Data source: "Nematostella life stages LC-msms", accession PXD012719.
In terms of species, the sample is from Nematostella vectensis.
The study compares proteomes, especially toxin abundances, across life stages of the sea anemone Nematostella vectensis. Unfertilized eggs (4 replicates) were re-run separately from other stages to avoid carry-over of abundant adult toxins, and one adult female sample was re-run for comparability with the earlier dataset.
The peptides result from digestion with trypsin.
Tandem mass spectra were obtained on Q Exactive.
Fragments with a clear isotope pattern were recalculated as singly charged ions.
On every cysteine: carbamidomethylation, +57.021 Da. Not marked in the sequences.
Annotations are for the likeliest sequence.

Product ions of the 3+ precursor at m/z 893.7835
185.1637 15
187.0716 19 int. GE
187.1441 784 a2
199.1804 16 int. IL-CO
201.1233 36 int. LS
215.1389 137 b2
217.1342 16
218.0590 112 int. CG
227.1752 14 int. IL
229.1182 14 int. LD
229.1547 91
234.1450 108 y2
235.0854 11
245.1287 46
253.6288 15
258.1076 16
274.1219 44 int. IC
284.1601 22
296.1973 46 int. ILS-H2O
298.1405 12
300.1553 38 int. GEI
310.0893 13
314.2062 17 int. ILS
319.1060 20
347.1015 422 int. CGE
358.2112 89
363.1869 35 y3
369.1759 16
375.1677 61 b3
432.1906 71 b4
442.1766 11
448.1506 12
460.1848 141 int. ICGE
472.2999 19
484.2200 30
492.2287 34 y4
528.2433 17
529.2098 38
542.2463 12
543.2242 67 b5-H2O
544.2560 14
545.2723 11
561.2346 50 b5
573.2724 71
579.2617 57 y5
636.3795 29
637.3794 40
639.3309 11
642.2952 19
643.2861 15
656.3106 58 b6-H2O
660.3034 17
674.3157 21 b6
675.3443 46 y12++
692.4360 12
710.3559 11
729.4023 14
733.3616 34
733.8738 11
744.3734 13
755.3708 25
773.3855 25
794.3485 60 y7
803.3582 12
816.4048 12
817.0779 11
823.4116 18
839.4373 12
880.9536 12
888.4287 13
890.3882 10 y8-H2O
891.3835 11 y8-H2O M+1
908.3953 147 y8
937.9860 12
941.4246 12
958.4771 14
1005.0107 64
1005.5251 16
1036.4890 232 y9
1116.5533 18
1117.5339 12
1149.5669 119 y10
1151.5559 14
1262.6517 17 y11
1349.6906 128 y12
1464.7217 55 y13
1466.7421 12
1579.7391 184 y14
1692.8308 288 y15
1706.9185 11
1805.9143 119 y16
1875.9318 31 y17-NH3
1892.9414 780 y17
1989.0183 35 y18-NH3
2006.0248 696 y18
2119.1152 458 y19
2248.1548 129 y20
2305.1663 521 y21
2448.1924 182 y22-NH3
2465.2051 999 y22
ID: TICGEILSLLDDSLIKNSQSEESK
Reliability: high, 99%
Modified residues: only the fixed ones
Elemental formula: C112H191N29O44S
Mass error: -1.3 ppm
Matched intensity: 87%
Cleavages seen: 20 of 23
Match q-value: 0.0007
Species: Nematostella vectensis
Neutral mass: 2678.329 Da